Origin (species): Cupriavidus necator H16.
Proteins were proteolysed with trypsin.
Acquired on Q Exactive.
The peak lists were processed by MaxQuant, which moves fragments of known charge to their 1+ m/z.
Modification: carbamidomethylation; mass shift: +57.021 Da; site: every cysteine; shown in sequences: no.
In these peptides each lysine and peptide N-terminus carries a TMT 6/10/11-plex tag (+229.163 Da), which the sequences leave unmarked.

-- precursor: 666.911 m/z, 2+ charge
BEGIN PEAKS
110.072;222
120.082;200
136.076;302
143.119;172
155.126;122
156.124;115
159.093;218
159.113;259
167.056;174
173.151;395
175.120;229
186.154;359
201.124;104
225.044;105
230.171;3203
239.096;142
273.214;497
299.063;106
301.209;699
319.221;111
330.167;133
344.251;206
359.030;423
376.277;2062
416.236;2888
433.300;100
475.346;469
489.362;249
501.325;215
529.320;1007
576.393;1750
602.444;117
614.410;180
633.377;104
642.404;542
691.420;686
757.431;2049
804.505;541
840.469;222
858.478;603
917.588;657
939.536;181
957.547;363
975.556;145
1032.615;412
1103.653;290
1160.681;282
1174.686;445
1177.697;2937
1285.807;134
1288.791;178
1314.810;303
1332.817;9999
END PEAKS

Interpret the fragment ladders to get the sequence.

From precursor m/z 666.911 and charge 2+, the neutral mass comes to 1331.807 Da.

Starting from water plus a proton (19.018), the y series reads from the C-terminus:
y1 376.277: +357.259 = K(+229.16)
y2 475.346: +99.069 = V
y3 576.393: +101.047 = T
y4 691.420: +115.027 = D
y5 804.505: +113.085 = L/I
y6 917.588: +113.083 = L/I
y7 1032.615: +115.027 = D
Between the last y ion and the whole peptide (MH+): 300.20 = A with the terminal +229.16

The b-ion series, read from the N-terminus, with a start of 1.007 (one proton):
b1 301.209: +300.202 = A with the terminal +229.16
b2 416.236: +115.027 = D
b3 529.320: +113.084 = L/I
b4 642.404: +113.084 = L/I
b5 757.431: +115.027 = D
b6 858.478: +101.047 = T
b7 957.547: +99.069 = V
Difference between MH+ less water and the last b ion: 357.26 = K(+229.16)

matched_peptide = ADLLDTVK; calculated_mass = 1331.807 Da. The masses do not tell L from I, so that choice is not read from the ladders.

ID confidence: confident
Peak assignments: 1332.82 -> precursor; 230.17 -> whole tag; 416.24 -> b2; 376.28 -> y1; 757.43 -> b5; 576.39 -> y3; 529.32 -> b3; 301.21 -> b1; 691.42 -> y4; 917.59 -> y6; 858.48 -> b6; 642.40 -> b4; 804.51 -> y5; 273.21 -> a1; 475.35 -> y2; 1032.62 -> y7; 957.55 -> b7; 840.47 -> b6-18; 501.33 -> a3; 939.54 -> b7-18; 614.41 -> a4; 330.17 -> LDT internal; 201.12 -> TV internal